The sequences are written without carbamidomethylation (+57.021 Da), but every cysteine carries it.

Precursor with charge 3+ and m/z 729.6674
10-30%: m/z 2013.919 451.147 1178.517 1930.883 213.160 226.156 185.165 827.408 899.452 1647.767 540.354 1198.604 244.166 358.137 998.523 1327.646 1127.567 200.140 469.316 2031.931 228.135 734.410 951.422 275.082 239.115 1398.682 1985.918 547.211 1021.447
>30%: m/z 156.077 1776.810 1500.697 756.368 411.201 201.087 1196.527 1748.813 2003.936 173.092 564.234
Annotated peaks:
156.077  y1
1776.810  b15
1500.697  b13
756.368  b7
411.201  y4
1748.813  a15
2003.936  a18
2013.919  b18-H2O
1930.883  b17
827.408  b8
1647.767  b14
2031.931  b18
239.115  y2-H2O
Best candidate: ERANVADALERCDFEPGTH 90%
Elemental formula: C90H139N29O33S; Intensity explained: 49%; From protein: cAMP-dependent protein kinase regulatory subunit (kin-2, P30625); Species: Caenorhabditis elegans; Residues whose order the peaks leave open: E1-D7, L9-D13, P16-G17

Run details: The sample under study is from Caenorhabditis elegans. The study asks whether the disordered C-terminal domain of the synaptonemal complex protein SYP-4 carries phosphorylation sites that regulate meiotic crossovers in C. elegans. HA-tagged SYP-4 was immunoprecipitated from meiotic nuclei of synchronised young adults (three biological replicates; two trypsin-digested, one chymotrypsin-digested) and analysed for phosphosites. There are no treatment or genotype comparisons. The sample: strain: syp-4::ha(ie29); gfp::cosa-1(meIs8); genotype: HA-tagged SYP-4, GFP-tagged COSA-1; material: meiotic nuclei from germline; time: young adult (48 hours after L1); medium: peptone-enriched nematode growth medium with E. coli OP50; treatment: bait: anti-HA antibody (SYP-4::HA); extract: anti-HA immunoprecipitation, in-gel digestion. Digested with chymotrypsin.